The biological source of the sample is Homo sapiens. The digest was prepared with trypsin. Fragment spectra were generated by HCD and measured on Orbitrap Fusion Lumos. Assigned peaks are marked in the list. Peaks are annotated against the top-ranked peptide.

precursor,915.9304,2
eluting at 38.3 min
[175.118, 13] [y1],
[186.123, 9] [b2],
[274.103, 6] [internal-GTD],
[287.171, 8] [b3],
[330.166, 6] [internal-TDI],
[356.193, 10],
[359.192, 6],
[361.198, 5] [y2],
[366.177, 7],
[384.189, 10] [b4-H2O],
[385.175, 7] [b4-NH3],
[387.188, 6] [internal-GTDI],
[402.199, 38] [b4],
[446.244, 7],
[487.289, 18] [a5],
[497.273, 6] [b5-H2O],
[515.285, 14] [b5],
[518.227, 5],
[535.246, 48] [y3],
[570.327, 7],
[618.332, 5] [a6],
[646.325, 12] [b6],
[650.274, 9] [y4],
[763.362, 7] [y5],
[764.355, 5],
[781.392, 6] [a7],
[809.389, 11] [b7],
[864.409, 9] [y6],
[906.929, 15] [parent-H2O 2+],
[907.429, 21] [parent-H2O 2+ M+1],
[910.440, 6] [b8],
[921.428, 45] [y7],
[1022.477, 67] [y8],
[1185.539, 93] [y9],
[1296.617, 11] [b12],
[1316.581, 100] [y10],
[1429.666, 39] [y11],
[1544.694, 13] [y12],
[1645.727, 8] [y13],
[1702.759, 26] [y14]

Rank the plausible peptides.
* KGTDIMYTGTLDC(pam)WR | 90%

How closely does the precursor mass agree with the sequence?
Computed m/z 915.9293, giving +1.2 ppm error.

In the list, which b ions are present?
b2, b3, b4, b5, b6, b7, b8 and b12.